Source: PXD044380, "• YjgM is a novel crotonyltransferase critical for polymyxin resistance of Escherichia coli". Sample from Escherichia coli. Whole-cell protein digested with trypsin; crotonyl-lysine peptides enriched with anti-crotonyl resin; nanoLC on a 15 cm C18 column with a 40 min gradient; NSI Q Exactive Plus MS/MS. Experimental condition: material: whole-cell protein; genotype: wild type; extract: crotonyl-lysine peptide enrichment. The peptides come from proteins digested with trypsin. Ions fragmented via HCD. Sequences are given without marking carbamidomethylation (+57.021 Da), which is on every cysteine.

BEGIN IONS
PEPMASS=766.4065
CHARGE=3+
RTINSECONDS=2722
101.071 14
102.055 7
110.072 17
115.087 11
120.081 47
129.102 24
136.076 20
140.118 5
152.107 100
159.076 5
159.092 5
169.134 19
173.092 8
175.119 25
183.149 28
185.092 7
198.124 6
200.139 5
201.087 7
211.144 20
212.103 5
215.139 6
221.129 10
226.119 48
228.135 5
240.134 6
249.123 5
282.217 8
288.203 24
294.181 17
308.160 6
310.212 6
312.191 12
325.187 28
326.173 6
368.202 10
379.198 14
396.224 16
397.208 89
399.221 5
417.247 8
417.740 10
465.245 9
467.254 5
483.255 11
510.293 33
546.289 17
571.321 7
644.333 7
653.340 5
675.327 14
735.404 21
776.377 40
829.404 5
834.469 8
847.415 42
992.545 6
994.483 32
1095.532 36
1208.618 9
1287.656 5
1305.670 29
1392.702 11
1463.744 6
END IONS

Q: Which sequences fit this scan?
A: {"AEK(cr)LPQVASPLTFATEEEIR": "confident"}

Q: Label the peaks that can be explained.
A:
mz,ion
175.119,y1
288.203,y2
417.247,y3
546.289,y4
675.327,y5
776.377,y6
847.415,y7
994.483,y8
1095.532,y9
1208.618,y10
1305.670,y11
653.340,y11^2
1392.702,y12
1463.744,y13
201.087,b2
397.208,b3
510.293,b4
735.404,b6
368.202,b6^2
834.469,b7
417.740,b7^2
992.545,b9
829.404,y7-H2O
1287.656,y11-H2O
644.333,y11-H2O^2
379.198,b3-H2O
173.092,a2
159.076,int. AS
183.149,int. LP-CO
185.092,int. SP
198.124,int. PQ-CO
200.139,int. QV-CO
211.144,int. LP
215.139,int. LT
221.129,int. TF-CO
226.119,int. PQ
228.135,int. QV
249.123,int. TF
282.217,int. K(cr)L-CO
294.181,int. PLT-H2O
308.160,int. EK(cr)-H2O
310.212,int. K(cr)L
312.191,int. PLT
325.187,int. PQV
326.173,int. EK(cr)
396.224,int. PQVA
399.221,int. SPLT
483.255,int. PQVAS
101.071,Q immonium
102.055,E immonium
120.081,F immonium

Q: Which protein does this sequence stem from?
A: Proline--tRNA ligase (proS, Q8X8W2), residues 309 to 328.